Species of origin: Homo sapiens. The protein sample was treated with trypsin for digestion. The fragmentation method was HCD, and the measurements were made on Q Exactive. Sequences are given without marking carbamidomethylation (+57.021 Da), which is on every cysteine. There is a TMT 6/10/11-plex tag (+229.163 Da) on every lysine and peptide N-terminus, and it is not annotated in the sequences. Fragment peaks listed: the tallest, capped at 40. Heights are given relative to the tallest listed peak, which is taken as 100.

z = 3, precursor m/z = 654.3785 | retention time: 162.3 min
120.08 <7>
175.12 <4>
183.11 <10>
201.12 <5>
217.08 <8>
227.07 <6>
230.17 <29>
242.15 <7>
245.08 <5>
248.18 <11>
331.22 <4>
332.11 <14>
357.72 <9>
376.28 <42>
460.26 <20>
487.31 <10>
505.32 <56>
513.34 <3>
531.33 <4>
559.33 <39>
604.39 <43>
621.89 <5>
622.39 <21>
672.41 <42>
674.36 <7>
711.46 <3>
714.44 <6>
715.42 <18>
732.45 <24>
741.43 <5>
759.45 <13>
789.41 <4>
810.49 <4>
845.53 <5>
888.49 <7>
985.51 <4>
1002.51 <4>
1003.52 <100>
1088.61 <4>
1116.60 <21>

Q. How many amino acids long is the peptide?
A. Length: 13 residues.

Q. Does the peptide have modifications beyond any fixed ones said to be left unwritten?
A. No reportable modification.

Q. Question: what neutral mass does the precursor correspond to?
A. The expression (m/z − 1.00728) × 3 evaluates to 1960.114 Da.

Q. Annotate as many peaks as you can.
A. {"b7": 1003.52, "y2": 505.32, "y3": 604.39, "b4": 672.41, "y1": 376.28, "b3": 559.33, "cleaved tag": 230.17, "y4": 732.45, "b8": 1116.60, "b2": 460.26, "y4-NH3": 715.42, "int. SED": 332.11, "b5": 759.45, "y2-H2O": 487.31, "int. LS-H2O": 183.11, "y4-H2O^2": 357.72, "int. SE": 217.08, "b6": 888.49, "int. LQ": 242.15, "y4-H2O": 714.44, "int. ED-H2O": 227.07, "b5-H2O": 741.43, "int. ED": 245.08, "y5": 845.53, "int. LS": 201.12, "a8": 1088.61, "b1": 331.22, "b7-H2O": 985.51, "a3": 531.33}

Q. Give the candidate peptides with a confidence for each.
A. TEVLSEDLLQVEK [confident]

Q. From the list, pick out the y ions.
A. y1, y2, y3, y4 and y5.

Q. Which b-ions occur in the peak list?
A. b1, b2, b3, b4, b5, b6, b7 and b8.